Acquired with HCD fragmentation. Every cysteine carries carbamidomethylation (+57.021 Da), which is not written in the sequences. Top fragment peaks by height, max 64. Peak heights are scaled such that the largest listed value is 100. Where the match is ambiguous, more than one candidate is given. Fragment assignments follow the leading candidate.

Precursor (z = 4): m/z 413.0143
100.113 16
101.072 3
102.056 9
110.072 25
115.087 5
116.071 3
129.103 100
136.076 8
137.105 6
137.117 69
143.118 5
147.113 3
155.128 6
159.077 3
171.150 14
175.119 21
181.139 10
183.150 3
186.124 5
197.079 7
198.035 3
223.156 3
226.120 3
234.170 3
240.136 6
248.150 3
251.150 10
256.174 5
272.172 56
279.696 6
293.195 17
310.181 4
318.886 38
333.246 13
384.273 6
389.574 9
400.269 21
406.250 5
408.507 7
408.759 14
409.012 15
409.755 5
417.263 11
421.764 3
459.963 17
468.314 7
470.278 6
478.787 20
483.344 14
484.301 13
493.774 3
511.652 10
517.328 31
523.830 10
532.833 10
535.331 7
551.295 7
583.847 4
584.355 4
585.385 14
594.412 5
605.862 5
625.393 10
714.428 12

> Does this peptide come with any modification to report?
Negative.

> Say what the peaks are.
y1+ +R at 175.119, y2+ +P at 272.172, y3+ +K at 400.269, y5+ +GK at 585.385, y5++ at 293.195, y6+ +E at 714.428, y7++ +K at 421.764, y8++ +N at 478.787, y9++ +L at 535.331, y10+++ +P at 389.574, y12+++ +RK at 484.301, y13+++ +V at 517.328, b4+ at 483.344, b8++ at 468.314, b9++ +E at 532.833, b11++ +GK at 625.393, b11+++ at 417.263, b12+++ +K at 459.963, y4-NH3++ at 256.174, y8-NH3++ at 470.278, b9-H2O++ at 523.830, a2+ at 171.150, prec-H2O++++ at 408.507, prec-NH3++++ at 408.759, internal GK at 186.124, internal VRK at 384.273, imm(E) at 102.056, prec-NH3++++ iso1 at 409.012

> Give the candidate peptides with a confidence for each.
VVRKPLNKEGKKPR [secure]

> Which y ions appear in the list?
y1, y2, y3, y5, y6, y7, y8, y9, y10, y12 and y13.

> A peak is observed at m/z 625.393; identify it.
You are looking at b11++ at m/z 625.393, which corresponds to the first 11 residues (VVRKPLNKEGK), charge 2+.

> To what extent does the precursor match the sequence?
Using the theoretical m/z of 413.0138, one obtains an error of +1.2 ppm.